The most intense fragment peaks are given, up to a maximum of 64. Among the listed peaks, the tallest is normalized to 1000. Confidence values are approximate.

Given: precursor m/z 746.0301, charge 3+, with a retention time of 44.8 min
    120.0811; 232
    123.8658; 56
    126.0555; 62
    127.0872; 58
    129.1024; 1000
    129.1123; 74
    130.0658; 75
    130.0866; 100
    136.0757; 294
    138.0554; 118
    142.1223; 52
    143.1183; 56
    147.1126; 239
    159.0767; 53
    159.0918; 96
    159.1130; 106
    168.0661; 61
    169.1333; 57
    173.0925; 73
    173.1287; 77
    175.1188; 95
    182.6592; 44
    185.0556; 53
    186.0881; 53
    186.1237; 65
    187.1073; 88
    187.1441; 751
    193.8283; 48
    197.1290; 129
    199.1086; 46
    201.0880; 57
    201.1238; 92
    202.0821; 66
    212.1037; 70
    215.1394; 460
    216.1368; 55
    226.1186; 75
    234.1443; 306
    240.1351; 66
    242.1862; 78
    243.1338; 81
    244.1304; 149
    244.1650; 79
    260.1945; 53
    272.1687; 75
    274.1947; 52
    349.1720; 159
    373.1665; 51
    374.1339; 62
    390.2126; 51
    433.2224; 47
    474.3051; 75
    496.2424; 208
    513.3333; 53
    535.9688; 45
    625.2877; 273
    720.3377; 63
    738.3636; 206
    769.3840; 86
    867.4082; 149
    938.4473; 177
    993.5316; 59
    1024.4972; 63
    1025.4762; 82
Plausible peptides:
* TLIKGPSGNDGGNSAEIEFDSK	confident, 99%
Chemical formula: C94H150N26O37
Calculated monoisotopic mass: 2235.0655 Da
Mass error: +1.3 ppm
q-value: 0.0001
Measured neutral mass: 2235.068 Da
Assigned peaks:
    120.0811; 232 <imm F>
    123.8658; 56 <?>
    126.0555; 62 <?>
    127.0872; 58 <?>
    129.1024; 1000 <y1-H2O>
    129.1123; 74 <?>
    130.0658; 75 <?>
    130.0866; 100 <y1-NH3>
    136.0757; 294 <?>
    138.0554; 118 <?>
    142.1223; 52 <?>
    143.1183; 56 <?>
    147.1126; 239 <y1>
    159.0767; 53 <int SA>
    159.0918; 96 <?>
    159.1130; 106 <?>
    168.0661; 61 <?>
    169.1333; 57 <?>
    173.0925; 73 <int AE-CO>
    173.1287; 77 <?>
    175.1188; 95 <?>
    182.6592; 44 <?>
    185.0556; 53 <?>
    186.0881; 53 <?>
    186.1237; 65 <int KG>
    187.1073; 88 <?>
    187.1441; 751 <a2>
    193.8283; 48 <?>
    197.1290; 129 <b2-H2O>
    199.1086; 46 <?>
    201.0880; 57 <int AE>
    201.1238; 92 <?>
    202.0821; 66 <int NS>
    212.1037; 70 <?>
    215.1394; 460 <b2>
    216.1368; 55 <y2-H2O>
    226.1186; 75 <?>
    234.1443; 306 <y2>
    240.1351; 66 <?>
    242.1862; 78 <int IK>
    243.1338; 81 <int EI>
    244.1304; 149 <?>
    244.1650; 79 <?>
    260.1945; 53 <?>
    272.1687; 75 <?>
    274.1947; 52 <?>
    349.1720; 159 <y3>
    373.1665; 51 <?>
    374.1339; 62 <?>
    390.2126; 51 <?>
    433.2224; 47 <?>
    474.3051; 75 <?>
    496.2424; 208 <y4>
    513.3333; 53 <b5>
    535.9688; 45 <?>
    625.2877; 273 <y5>
    720.3377; 63 <?>
    738.3636; 206 <y6>
    769.3840; 86 <?>
    867.4082; 149 <y7>
    938.4473; 177 <y8>
    993.5316; 59 <?>
    1024.4972; 63 <?>
    1025.4762; 82 <y9>

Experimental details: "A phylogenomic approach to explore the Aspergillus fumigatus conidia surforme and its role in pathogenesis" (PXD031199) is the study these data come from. Recorded for this sample: material: conidial surface peptides (trypsin shaving); medium: potato dextrose agar. Digestion enzyme: trypsin. Instrument = Q Exactive HF.